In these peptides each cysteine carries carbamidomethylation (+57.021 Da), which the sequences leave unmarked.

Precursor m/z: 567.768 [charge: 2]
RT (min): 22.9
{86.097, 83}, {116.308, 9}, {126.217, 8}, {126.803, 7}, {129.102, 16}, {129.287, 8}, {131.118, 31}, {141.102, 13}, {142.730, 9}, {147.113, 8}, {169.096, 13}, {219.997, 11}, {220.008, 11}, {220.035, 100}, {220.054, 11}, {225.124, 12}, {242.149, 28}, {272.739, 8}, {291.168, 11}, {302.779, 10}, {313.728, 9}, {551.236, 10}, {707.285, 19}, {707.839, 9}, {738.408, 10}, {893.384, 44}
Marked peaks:
147.113: y1 +K
291.168: y3 +GS
707.285: y7
893.384: y9 +SV
242.149: b2 +LQ
129.102: y1-H2O
225.124: b2-NH3
86.097: immonium L/I
ID: LQSVGDEDGSK
Probability: 90%
Calculated mass: 1133.5200 Da; Explained intensity: 44%; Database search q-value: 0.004; Neutral mass: 1133.521 Da

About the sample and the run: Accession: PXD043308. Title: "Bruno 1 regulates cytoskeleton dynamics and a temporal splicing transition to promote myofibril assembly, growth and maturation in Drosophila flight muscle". In terms of species, the sample is from Drosophila melanogaster. The proteins underwent trypsin digestion. Tandem mass spectra were obtained on Q Exactive HF by means of HCD fragmentation.